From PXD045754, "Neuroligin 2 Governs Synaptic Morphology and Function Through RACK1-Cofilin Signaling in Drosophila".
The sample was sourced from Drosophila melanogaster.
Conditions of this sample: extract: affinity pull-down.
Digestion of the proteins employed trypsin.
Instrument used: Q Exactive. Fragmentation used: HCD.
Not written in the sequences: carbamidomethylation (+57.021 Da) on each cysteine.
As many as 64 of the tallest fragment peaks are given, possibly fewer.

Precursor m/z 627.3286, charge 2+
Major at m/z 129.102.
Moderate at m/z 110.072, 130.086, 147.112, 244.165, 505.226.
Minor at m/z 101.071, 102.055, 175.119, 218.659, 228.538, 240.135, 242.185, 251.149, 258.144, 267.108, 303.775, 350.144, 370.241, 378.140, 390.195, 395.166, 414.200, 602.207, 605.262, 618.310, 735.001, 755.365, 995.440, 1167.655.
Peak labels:
147.112,y1+
390.195,y3+
505.226,y4+
618.310,y5+
755.365,y6+
242.185,b2+
370.241,b3+
129.102,y1-H2O+
130.086,y1-NH3+
258.144,y2-H2O+
995.440,y8-NH3+
395.166,internal QEH
101.071,imm(Q)
102.055,imm(E)
110.072,imm(H)
Rank 1: LKQEHIDNEK
Est. probability: 0.99
Also possible: none close
Modifications: none; Molecular formula: C53H88N16O19; Monoisotopic mass: 1252.6412 Da; Precursor error: +1.2 ppm; Share of listed intensity explained: 72%; Source protein: Apolipophorins (apolpp, Q9V496); Location: 2687-2696; Protein's organism: Drosophila melanogaster; Residues whose order the peaks leave open: L1-K2, N8-E9